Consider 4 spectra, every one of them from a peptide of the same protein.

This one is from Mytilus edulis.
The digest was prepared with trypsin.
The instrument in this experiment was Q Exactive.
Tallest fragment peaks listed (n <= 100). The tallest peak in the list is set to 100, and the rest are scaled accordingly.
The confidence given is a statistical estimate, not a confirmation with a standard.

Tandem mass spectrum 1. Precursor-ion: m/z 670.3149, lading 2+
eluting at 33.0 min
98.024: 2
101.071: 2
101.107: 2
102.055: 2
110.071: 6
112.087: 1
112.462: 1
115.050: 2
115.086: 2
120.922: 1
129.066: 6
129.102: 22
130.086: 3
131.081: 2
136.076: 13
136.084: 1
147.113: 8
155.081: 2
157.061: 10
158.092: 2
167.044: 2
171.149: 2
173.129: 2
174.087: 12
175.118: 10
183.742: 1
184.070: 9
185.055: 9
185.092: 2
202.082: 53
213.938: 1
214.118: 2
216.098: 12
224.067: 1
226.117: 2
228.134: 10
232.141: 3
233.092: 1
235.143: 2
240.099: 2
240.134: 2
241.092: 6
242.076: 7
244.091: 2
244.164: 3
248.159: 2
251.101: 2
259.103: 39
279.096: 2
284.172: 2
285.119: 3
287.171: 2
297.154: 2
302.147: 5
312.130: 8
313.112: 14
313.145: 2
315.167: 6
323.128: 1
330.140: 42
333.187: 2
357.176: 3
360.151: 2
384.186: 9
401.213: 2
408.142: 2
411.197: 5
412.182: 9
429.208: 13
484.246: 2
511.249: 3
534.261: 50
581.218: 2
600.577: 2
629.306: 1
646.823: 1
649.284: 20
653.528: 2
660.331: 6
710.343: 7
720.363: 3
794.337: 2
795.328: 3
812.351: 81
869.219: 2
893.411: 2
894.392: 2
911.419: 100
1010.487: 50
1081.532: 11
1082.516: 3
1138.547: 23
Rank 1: NSGAVVYDSNTGR
Probability correct: 99%
Explained peaks: y8 911.419, y7 812.351, b2 202.082, y5 534.261, y9 1010.487, b4 330.140, b3 259.103, y11 1138.547, y6 649.284, b4-NH3 313.112, b5 429.208, Y immonium 136.076, a2 174.087, NT internal 216.098, y10 1081.532, y1 175.118, GAV internal 228.134, b2-H2O 184.070, b2-NH3 185.055, b5-NH3 412.182, b4-H2O 312.130, b3-NH3 242.076, b3-H2O 241.092, GA internal 129.066, SGAV internal 315.167, b5-H2O 411.197, a4 302.147, y2 232.141, y7-NH3 795.328, b6-NH3 511.249, YD internal 279.096, GA-CO internal 101.071, y3 333.187, YD-CO internal 251.101, a5 401.213, y8-NH3 894.392, y7-H2O 794.337, y1-NH3 158.092, SNTG internal 360.151, R-NH3 immonium 112.087

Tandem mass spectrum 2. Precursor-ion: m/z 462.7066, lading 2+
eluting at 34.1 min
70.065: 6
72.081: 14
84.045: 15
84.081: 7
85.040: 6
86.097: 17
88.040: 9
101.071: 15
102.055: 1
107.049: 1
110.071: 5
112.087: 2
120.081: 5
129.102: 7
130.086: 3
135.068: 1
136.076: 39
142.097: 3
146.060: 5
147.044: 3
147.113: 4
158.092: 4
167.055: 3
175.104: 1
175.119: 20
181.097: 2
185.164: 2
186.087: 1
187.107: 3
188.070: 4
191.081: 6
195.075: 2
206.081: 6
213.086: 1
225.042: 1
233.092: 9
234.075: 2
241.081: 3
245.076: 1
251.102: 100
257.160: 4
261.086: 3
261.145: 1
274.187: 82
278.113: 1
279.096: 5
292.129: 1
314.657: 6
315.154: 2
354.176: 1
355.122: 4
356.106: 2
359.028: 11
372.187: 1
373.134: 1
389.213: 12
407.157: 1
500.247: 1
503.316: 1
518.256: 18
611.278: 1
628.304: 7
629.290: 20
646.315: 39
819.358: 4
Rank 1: DYQEDVR
Probability correct: 99%
Explained peaks: a2 251.102, y2 274.187, Y immonium 136.076, y5 646.315, y5-NH3 629.290, y1 175.119, y4 518.256, Q immonium 101.071, E-H2O immonium 84.045, V immonium 72.081, y3 389.213, a1 88.040, y5-H2O 628.304, y5-H2O++ 314.657, b2 279.096, y2-NH3 257.160, y1-NH3 158.092, QED-H2O internal 355.122, b2-H2O 261.086, R-NH3 immonium 112.087, E immonium 102.055, y3-NH3 372.187, b3 407.157, YQ internal 292.129, y4-H2O 500.247, QED internal 373.134, ED internal 245.076

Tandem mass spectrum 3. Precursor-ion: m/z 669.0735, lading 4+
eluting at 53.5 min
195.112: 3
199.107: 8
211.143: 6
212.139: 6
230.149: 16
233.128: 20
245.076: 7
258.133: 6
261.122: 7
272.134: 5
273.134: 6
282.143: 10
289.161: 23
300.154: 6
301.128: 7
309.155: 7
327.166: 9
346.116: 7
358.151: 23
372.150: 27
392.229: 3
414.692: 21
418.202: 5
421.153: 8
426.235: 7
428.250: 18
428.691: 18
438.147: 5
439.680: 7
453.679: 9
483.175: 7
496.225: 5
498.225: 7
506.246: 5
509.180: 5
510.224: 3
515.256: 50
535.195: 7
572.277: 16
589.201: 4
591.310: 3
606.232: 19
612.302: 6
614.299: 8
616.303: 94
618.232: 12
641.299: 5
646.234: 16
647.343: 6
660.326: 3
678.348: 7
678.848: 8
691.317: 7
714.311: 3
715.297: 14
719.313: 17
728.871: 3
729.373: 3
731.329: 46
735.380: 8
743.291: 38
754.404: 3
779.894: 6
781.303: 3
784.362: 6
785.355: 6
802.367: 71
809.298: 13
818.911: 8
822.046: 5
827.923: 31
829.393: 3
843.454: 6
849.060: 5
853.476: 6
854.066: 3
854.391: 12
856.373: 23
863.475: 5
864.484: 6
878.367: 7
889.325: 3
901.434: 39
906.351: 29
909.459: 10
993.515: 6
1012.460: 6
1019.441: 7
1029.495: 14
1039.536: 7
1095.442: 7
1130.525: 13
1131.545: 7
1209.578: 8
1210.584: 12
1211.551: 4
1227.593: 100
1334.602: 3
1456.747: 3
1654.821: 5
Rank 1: LPYC[+57.0215]NAHYPTTKPTQVADTPENR
Probability correct: 99%
Explained peaks: y11 1227.593, y5 616.303, y7 802.367, y4 515.256, y6 731.329, y8 901.434, PYC[+57.0215]NAH internal 743.291, y15++ 827.923, y2 289.161, b7 856.373, PY-CO internal 233.128, PYC[+57.0215]NA internal 606.232, PTTK internal 428.250, b7++ 428.691, b6 719.313, TK internal 230.149, y9 1029.495, y16++ 909.459, PTT-H2O internal 282.143, PTQ internal 327.166, PYC[+57.0215] internal 421.153, y15-H2O++ 818.911, y11-H2O 1209.578, PT internal 199.107, y11++ 614.299, y12++ M+1 678.848, HY internal 301.128, b8 1019.441, C[+57.0215]NA internal 346.116, PTQV internal 426.235, a6 691.317, C[+57.0215]NAH internal 483.175, PTQ-H2O internal 309.155, y4-NH3 498.225, PY internal 261.122, y12++ 678.348, PYC[+57.0215]N internal 535.195, PTT internal 300.154, TK-H2O internal 212.139, y4++ 258.133, y9-NH3 1012.460, b2 211.143, HY-CO internal 273.134, y7-H2O 784.362, YC[+57.0215]NA internal 509.180, y3 418.202, y15 1654.821, y2-NH3 272.134, y9-H2O++ 506.246, y13++ M+1 729.373, b8++ 510.224, y13++ 728.871, y22+++ 854.066, y13 1456.747

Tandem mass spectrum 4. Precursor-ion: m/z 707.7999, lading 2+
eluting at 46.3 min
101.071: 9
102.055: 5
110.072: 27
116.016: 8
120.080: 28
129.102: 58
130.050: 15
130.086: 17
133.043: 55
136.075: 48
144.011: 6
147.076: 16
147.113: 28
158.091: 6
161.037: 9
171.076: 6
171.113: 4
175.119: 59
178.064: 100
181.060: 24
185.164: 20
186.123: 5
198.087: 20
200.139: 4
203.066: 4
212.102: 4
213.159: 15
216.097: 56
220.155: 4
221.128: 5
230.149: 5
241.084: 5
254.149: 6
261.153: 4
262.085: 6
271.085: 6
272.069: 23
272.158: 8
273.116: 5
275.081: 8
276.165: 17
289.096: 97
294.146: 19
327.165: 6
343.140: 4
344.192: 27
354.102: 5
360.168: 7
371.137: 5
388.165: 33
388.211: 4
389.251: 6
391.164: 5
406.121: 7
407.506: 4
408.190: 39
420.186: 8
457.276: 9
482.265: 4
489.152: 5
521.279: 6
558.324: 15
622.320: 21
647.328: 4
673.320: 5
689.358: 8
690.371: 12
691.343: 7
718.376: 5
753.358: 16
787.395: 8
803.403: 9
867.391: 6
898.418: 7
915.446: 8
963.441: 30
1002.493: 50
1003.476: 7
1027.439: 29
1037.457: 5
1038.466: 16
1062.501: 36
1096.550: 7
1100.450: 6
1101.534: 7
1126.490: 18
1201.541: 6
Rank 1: C[+57.0215]QVC[+57.0215]NMTLNM[+15.9949]K
Probability correct: 99%
Explained peaks: b2 289.096, y1-H2O 129.102, a1 133.043, y3 408.190, y9-CH4SO 1062.501, b3 388.165, y8-CH4SO 963.441, y8 1027.439, y1 147.113, y3-CH4SO 344.192, b2-NH3 272.069, y5 622.320, y2 294.146, y9 1126.490, y1-NH3 130.086, y6 753.358, y5-CH4SO 558.324, y4-CH4SO 457.276, Q immonium 101.071, y7-CH4SO 803.403, a3 360.168, C[+57.0215]NM internal 406.121, b2-H2O 271.085, y4 521.279, y7 867.391, y3-NH3 391.164, b3-NH3 371.137, y2-CH4SO 230.149

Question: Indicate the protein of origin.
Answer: LIM and SH3 domain protein Lasp,LIM zinc-binding domain-containing Nebulette,LIM and SH3 domain protein 1 (MEDL_34503, A0A8S3SQT2).

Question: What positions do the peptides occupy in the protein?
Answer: CQVCNMTLNMK (32-42), LPYCNAHYPTTKPTQVADTPENR (50-72), DYQEDVR (200-206), NSGAVVYDSNTGR (235-247).

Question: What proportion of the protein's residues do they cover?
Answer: 15% coverage, from 54 of 354 residues.